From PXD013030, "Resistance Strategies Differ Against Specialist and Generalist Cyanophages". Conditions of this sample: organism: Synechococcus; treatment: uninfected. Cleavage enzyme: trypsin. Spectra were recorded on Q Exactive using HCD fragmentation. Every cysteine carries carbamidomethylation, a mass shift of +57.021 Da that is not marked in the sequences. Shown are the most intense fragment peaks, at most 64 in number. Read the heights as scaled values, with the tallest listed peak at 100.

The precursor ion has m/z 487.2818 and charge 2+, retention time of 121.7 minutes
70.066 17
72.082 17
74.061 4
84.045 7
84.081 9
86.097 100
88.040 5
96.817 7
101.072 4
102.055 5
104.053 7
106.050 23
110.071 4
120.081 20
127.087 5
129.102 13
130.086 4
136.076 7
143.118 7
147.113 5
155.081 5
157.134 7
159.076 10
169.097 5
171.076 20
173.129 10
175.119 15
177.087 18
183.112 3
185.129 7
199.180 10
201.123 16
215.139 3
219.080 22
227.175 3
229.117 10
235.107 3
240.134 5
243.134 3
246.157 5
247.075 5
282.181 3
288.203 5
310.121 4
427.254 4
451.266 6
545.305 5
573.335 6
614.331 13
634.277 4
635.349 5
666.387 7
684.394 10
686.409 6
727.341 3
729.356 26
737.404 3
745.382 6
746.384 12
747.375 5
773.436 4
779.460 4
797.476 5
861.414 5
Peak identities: 106.050 is y1 +S, 177.087 is y2 +A, 684.394 is b6, 797.476 is b7 +L, 88.040 is y1-H2O, 159.076 is y2-H2O, 240.134 is b2-H2O, 666.387 is b6-H2O, 779.460 is b7-H2O, 102.055 is a1, 427.254 is internal LEIA, 84.045 is immonium E-H2O, 84.081 is immonium K-NH3, 86.097 is immonium L/I
Likeliest peptide: EKLEIALAS, probability 90%
Modifications: none
Elemental formula: C43H76N10O15
Theoretical neutral mass: 972.5492 Da
Precursor error: -0.1 ppm
Backbone bonds with an ion: 3 of 8
Measured neutral mass: 972.549 Da
Order taken from the database: E1-A6